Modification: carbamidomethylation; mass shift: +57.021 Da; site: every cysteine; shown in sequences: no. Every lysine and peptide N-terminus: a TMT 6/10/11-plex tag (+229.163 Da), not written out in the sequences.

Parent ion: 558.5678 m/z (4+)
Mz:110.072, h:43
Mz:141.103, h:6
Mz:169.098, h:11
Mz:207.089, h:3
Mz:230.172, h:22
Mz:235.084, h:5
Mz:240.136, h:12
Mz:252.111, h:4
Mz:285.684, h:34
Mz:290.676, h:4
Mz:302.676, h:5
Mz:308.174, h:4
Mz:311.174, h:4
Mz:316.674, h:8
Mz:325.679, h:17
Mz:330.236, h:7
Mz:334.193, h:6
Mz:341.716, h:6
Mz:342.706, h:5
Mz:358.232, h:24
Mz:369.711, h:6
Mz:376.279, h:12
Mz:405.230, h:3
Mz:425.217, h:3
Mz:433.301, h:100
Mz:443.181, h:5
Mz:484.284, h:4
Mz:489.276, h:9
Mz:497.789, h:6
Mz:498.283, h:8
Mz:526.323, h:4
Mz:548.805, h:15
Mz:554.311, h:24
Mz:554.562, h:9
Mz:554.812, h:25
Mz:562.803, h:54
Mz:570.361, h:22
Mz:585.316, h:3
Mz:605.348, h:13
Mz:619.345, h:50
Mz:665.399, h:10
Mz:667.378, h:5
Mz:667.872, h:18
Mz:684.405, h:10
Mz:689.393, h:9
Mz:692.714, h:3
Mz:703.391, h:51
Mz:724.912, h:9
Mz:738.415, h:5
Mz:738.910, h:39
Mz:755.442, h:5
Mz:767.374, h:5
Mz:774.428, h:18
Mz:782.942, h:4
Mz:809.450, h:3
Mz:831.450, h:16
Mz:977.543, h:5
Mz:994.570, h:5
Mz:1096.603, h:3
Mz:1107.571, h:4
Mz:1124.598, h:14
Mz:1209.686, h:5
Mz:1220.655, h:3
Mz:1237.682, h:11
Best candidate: QPARPSEEIPAAANHGK
Confidence: 99%
Mods: only the fixed ones
Monoisotopic mass: 2230.2224 Da
Error: +8.8 ppm
Share of listed intensity explained: 84%
Organism: Desulfitobacterium hafniense
Precursor neutral mass: 2230.242 Da
Order taken from the database: P2-A3, P5-E7
Annotation: 376.279 = y1+; 433.301 = y2+; 570.361 = y3+; 285.684 = y3++; 684.405 = y4+; 342.706 = y4++; 755.442 = y5+; 994.570 = y8+; 497.789 = y8++; 358.232 = b1+; 526.323 = b3+; 341.716 = b4++; 498.283 = b7++; 1124.598 = b8+; 562.803 = b8++; 1237.682 = b9+; 619.345 = b9++; 667.872 = b10++; 703.391 = b11++; 738.910 = b12++; 774.428 = b13++; 831.450 = b14++; 667.378 = y4-NH3+; 334.193 = y4-NH3++; 738.415 = y5-NH3+; 369.711 = y5-NH3++; 809.450 = y6-NH3+; 405.230 = y6-NH3++; 665.399 = b4-NH3+; 977.543 = b7-H2O+; 489.276 = b7-H2O++; 1107.571 = b8-NH3+; 1220.655 = b9-NH3+; 330.236 = a1+; 1096.603 = a8+; 1209.686 = a9+; 554.311 = prec-NH3++++; 141.103 = internal PA-CO; 169.098 = internal PA; 240.136 = internal PAA; 252.111 = internal NH; 311.174 = internal PAAA; 425.217 = internal PAAAN; 443.181 = internal PSEE; 110.072 = H immonium; 230.172 = cleaved tag; 554.562 = prec-NH3++++ isotope

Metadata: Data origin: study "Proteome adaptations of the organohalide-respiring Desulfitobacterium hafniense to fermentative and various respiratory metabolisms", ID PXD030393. Species of origin: Desulfitobacterium hafniense DCB-2. The sample: strain: DCB-2; material: cells; extract: OFF-Gel peptide fraction; fraction: 09. Proteolysis was carried out with trypsin. Peptides were fragmented with HCD and the spectra were recorded on Orbitrap Fusion Lumos.